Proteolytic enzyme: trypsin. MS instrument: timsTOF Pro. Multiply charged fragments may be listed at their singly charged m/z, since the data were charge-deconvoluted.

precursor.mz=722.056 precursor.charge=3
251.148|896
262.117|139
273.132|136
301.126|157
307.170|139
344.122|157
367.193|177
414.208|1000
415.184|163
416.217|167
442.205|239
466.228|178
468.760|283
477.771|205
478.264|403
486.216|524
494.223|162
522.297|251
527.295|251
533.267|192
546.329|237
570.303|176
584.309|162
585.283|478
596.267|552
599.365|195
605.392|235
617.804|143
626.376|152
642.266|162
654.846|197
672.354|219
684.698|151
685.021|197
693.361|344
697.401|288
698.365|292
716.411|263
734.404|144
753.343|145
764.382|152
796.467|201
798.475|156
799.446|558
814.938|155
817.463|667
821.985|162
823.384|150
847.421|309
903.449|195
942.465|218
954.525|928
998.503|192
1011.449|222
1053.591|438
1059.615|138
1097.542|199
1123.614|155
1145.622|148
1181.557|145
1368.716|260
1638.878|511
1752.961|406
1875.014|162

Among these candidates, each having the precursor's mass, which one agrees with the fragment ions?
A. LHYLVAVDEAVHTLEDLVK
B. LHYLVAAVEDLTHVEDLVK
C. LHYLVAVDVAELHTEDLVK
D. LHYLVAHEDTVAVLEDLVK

A

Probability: 0.99
Matched peaks: b2 251.148, b3 414.208, internal-AVDE 415.184, y8-H2O 2+ 468.760, y8 2+ 477.771, b4 527.295, b5 626.376, b6 697.401, y6 716.411, b7 796.467, y7-H2O 799.446, y7 817.463, b16 2+ 903.449, y8 954.525, y9 1053.591, y12 1368.716